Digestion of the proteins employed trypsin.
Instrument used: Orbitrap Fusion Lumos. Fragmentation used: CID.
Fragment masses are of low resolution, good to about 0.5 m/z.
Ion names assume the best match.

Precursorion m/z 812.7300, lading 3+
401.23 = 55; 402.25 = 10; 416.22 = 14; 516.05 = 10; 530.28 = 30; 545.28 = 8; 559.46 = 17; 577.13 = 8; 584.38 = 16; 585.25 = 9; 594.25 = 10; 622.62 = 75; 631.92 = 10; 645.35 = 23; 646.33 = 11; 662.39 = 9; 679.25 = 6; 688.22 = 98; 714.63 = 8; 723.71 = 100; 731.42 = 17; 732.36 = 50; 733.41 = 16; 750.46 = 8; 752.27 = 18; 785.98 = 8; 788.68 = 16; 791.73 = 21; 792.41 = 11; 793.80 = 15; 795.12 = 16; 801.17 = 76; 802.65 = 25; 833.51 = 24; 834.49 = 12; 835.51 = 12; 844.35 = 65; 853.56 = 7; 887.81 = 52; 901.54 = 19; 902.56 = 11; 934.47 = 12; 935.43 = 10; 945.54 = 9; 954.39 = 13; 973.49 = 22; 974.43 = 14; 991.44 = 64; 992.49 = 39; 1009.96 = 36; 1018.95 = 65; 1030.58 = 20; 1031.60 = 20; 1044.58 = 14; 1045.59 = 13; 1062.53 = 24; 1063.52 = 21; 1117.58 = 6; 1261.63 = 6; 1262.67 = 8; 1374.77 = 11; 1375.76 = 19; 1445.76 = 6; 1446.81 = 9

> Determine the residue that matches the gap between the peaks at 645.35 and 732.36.
Difference 87.01, in line with serine (S) (residue mass 87.03).

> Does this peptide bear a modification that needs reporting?
Yes. Modification list: a TMT 6/10/11-plex tag on the N-terminus.

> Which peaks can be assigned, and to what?
401.23 [y(3) +PER]; 530.28 [y(4) +E]; 645.35 [y(5) +D]; 732.36 [y(6) +S]; 833.51 [y(7) +T]; 934.47 [y(8) +T]; 991.44 [y(9) +G]; 1062.53 [y(10) +A]; 853.56 [y(17)(2+)]; 416.22 [b(2) +(tmt)-AD]; 584.38 [b(4) +PA]; 731.42 [b(5) +F]; 901.54 [b(7) +GL]; 1030.58 [b(8) +E]; 1117.58 [b(9) +S]; 1261.63 [b(11) +SG]; 1374.77 [b(12) +I]; 688.22 [b(12)(2+)]; 1445.76 [b(13) +A]; 723.71 [b(13)(2+)]; 752.27 [b(14)(2+) +G]; 802.65 [b(15)(2+) +T]; 1018.95 [b(19)(2+)]; 973.49 [y(9)-H2O]; 1044.58 [y(10)-H2O]; 622.62 [b(11)-H2O(2+)]; 714.63 [b(13)-H2O(2+)]; 887.81 [b(17)-H2O(2+)]; 402.25 [y(3) iso1]; 646.33 [y(5) iso1]; 733.41 [y(6) iso1]; 834.49 [y(7) iso1]; 902.56 [b(7) iso1]; 992.49 [y(9) iso1]

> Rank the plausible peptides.
(tmt)-ADPAFGLESSGIAGTTSDEPER (confidence 0.99)